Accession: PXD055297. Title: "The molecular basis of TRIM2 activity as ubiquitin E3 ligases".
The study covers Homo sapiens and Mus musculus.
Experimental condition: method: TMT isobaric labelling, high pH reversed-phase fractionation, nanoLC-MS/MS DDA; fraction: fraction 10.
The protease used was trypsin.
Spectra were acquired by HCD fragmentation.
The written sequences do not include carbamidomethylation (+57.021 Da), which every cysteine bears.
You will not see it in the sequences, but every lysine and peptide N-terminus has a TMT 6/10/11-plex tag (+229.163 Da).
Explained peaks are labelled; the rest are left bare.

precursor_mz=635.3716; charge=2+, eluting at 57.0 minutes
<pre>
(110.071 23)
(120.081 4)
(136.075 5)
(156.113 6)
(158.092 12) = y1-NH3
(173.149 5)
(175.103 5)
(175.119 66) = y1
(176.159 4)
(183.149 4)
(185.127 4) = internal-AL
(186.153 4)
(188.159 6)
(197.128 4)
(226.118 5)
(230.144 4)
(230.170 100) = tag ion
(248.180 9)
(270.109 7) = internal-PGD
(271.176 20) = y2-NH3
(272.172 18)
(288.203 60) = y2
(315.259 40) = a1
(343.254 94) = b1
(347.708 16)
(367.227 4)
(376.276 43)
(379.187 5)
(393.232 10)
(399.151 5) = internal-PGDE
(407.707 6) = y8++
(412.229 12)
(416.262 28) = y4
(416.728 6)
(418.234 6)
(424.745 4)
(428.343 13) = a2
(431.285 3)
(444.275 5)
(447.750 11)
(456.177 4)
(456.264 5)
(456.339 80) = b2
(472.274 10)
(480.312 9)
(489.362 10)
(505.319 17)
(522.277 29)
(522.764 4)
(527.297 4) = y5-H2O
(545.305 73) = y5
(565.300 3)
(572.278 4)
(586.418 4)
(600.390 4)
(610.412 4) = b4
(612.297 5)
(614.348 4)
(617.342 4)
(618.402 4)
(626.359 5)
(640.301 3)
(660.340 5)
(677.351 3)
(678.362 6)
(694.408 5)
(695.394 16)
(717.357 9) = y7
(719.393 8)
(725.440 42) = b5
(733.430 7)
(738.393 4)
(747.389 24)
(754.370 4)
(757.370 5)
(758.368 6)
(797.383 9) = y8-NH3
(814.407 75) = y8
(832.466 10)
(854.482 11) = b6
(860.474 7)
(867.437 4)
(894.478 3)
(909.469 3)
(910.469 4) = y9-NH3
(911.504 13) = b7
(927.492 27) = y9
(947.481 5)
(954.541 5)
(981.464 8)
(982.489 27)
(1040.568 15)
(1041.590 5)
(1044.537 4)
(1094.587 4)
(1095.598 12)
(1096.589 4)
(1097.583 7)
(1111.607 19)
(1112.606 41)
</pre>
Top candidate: LLPGDEGALR
P(correct): 0.99
PTMs: only the fixed ones
Molecular formula: C53[13C]4H97N14[15N]O17
Mass error: -0.4 ppm
Explained intensity: 56%
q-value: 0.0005
Protein: Ectopic P granules protein 5 homolog (Epg5, Q80TA9)
Protein's organism: Mus musculus
Measured neutral mass: 1268.729 Da
Stretches of unproven order: none